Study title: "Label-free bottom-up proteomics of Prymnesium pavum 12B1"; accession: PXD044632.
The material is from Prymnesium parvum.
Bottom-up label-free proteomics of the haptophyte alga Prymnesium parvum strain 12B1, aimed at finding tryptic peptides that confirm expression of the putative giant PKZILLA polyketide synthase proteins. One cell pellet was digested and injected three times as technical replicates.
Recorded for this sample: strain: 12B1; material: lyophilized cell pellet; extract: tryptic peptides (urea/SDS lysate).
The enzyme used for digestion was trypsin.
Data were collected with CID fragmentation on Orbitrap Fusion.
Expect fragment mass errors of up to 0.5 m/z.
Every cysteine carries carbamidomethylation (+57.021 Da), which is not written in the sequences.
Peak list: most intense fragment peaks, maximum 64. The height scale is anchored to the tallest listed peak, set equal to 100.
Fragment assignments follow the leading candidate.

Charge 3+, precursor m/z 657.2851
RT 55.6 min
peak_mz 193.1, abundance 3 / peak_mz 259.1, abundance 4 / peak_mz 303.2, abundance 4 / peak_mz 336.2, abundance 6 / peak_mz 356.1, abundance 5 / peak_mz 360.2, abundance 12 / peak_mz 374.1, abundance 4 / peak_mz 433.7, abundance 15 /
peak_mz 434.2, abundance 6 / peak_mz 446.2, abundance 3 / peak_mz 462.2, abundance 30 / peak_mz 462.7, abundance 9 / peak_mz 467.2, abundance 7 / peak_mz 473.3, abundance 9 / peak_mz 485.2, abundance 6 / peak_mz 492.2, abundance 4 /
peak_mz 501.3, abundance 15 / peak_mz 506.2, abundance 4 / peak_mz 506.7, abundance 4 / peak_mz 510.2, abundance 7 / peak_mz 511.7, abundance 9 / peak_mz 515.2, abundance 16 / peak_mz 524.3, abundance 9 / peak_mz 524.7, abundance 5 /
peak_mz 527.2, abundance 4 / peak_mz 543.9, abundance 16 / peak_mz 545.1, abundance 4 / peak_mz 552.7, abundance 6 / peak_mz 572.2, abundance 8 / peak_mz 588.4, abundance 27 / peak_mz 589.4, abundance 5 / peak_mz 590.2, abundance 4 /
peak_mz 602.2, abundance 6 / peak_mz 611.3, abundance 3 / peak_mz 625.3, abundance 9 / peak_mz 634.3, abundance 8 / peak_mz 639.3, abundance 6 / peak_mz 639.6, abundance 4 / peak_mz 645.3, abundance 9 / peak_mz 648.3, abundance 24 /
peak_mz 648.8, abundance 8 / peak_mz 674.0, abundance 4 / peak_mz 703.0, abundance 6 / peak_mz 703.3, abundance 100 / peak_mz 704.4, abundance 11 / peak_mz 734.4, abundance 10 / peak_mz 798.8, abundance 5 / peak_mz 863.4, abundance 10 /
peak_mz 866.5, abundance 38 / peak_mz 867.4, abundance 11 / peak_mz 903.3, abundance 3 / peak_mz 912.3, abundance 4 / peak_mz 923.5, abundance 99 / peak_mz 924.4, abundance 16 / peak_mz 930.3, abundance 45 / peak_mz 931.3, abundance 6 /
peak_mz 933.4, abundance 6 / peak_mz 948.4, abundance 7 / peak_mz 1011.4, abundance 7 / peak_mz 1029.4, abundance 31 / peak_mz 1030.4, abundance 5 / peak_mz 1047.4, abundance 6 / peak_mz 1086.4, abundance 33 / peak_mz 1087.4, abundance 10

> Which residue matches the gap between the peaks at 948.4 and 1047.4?
gap=99.0; residue=valine (V); residue mass=99.1

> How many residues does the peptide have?
Residue count: 18.

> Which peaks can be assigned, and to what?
[(703.3, "y7"), (923.5, "y9"), (930.3, "b8-H2O"), (866.5, "y8"), (1086.4, "b10-H2O"), (1029.4, "b9-H2O"), (462.2, "y9(2+)"), (588.4, "y6"), (924.4, "y9 iso1"), (515.2, "b9-H2O(2+)"), (543.9, "b10-H2O(2+)"), (433.7, "y8(2+)"), (360.2, "y4"), (867.4, "y8 iso1"), (704.4, "y7 iso1"), (1087.4, "b10-H2O iso1"), (734.4, "y14(2+)"), (473.3, "y5"), (625.3, "b11-H2O(2+)"), (524.3, "b9(2+)"), (511.7, "y10(2+)"), (634.3, "b11(2+)"), (572.2, "b5-H2O"), (948.4, "b8"), (552.7, "b10(2+)"), (1047.4, "b9"), (485.2, "b4-H2O"), (798.8, "y15(2+)"), (356.1, "b3-H2O"), (589.4, "y6 iso1"), (374.1, "b3"), (303.2, "y3")]

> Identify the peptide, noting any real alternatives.
EDEESKDDVGYDDIGGVK (confidence 0.99)